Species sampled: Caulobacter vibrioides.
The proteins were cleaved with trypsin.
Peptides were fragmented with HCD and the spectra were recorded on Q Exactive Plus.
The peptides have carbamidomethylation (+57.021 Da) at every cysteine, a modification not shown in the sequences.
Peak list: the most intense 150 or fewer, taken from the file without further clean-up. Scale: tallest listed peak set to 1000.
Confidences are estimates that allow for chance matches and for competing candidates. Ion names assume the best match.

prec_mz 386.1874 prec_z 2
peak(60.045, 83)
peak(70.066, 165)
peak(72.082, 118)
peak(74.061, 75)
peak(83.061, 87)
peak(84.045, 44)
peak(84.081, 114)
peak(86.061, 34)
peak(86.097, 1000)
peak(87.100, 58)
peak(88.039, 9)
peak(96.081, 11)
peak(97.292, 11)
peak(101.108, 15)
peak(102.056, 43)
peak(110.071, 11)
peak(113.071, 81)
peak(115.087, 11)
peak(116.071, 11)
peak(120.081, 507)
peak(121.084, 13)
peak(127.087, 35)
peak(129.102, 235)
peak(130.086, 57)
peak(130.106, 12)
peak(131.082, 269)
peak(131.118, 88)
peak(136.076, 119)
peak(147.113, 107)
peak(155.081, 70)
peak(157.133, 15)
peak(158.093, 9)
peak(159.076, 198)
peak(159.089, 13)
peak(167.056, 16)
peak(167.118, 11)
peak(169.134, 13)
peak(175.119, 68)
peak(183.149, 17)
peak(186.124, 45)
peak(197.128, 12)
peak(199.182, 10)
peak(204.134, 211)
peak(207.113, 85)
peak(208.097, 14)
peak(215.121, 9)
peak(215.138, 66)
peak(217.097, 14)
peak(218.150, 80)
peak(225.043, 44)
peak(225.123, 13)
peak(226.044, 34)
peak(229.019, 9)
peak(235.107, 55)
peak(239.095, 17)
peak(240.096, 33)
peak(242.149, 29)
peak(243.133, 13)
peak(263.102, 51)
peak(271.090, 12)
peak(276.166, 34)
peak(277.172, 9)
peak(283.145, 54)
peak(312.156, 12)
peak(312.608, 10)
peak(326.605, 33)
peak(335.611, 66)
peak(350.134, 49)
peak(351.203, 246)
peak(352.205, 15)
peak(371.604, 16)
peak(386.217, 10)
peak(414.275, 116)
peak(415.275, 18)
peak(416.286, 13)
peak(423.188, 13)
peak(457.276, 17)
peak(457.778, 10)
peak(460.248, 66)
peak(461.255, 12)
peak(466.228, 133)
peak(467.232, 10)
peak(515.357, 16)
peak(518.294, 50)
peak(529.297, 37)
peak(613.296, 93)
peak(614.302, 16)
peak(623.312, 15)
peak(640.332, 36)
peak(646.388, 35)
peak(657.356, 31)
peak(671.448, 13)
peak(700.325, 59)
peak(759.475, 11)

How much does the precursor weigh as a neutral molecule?
770.360 Da, calculated as (m/z − 1.00728) × 2.

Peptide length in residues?
7 residues long.

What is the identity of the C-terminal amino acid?
K = lysine.

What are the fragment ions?
y1 (147.11) | y2 (204.13) | y3 (351.20) | y4 (466.23) | y5 (613.30) | y6 (700.33) | b2 (159.08) | y1-H2O (129.10) | y1-NH3 (130.09) | y2-H2O (186.12) | a2 (131.08) | internal-SFD (350.13) | imm(S) (60.05) | imm(K-NH3) (84.08) | imm(D) (88.04) | imm(K) (101.11) | imm(F) (120.08) | imm(F) M+1 (121.08) | y1-H2O M+1 (130.11) | y3 M+1 (352.21) | y4 M+1 (467.23) | y5 M+1 (614.30)

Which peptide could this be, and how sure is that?
#1 ASFDFGK | firm

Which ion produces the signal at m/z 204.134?
m/z 204.134 is y2: the last 2 residues (GK), charge 1+.

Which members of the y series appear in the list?
y1, y2, y3, y4, y5 and y6.

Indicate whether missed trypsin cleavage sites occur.
No.